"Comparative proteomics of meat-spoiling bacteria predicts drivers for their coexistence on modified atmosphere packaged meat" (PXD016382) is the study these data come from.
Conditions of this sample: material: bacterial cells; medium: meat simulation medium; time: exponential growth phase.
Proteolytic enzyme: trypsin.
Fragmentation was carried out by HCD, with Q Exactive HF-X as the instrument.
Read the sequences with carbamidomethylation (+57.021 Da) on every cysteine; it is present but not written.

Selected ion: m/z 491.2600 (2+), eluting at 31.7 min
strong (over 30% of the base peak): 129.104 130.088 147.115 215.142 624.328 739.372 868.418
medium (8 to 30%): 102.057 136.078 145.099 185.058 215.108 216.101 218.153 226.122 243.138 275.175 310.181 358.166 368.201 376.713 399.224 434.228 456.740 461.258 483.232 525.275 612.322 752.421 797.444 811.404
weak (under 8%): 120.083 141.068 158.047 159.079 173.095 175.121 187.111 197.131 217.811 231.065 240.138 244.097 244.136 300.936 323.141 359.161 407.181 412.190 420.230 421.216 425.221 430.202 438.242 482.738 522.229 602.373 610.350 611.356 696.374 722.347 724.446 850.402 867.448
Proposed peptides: {"LEDVSQYK": "90%"}
Modifications: none; Calculated mass: 980.4815 Da; Error: +24.4 ppm; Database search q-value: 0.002; Neutral mass: 980.505 Da
Assigned peaks: 102.057 -> immonium E, 129.104 -> y1-H2O, 130.088 -> y1-NH3, 136.078 -> immonium Y, 147.115 -> y1, 187.111 -> int(VS), 215.108 -> int(DV), 215.142 -> a2, 216.101 -> int(SQ), 243.138 -> b2, 310.181 -> y2, 358.166 -> b3, 420.230 -> y3-H2O, 421.216 -> y3-NH3, 430.202 -> int(DVSQ), 438.242 -> y3, 482.738 -> parent-NH3^2+, 525.275 -> y4, 722.347 -> y6-NH3, 739.372 -> y6, 850.402 -> y7-H2O, 868.418 -> y7